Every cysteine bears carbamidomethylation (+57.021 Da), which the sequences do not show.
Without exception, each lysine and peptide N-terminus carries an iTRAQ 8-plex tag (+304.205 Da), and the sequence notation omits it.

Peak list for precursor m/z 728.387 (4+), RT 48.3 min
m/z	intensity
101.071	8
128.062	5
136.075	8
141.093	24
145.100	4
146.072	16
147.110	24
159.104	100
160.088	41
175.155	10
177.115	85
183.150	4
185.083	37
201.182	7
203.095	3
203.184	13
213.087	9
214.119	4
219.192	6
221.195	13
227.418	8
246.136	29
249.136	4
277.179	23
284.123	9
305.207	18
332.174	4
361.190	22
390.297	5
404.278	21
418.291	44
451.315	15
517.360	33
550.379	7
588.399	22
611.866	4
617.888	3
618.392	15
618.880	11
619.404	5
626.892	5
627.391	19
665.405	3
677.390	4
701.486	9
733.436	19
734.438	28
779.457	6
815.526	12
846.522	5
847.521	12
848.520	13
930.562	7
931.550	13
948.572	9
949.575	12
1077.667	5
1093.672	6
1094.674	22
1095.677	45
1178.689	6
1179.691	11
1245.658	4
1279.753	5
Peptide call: VIAINVEDPDAANYNDINDVK
Match probability: 90%
Lower-ranked matches: none
PTMs: only the fixed ones
Theoretical neutral mass: 2909.5232 Da
Backbone bonds with an ion: 9 of 20
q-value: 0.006
Observed mass: 2909.519 Da
Residues the ladder does not order: V6-I17
Assignments: 451.315 (y1), 550.379 (y2), 665.405 (y3), 779.457 (y4), 404.278 (b1), 517.360 (b2), 588.399 (b3), 701.486 (b4), 815.526 (b5), 136.075 (imm Y)

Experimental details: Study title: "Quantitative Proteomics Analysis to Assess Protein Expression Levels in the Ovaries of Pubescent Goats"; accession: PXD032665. Biological source: Capra hircus. The sample: strain: Anhui white goat; material: ovary; itraq mix: prepubertal and pubertal ovaries. Proteins were subjected to digestion with trypsin. Instrument = Q Exactive HF.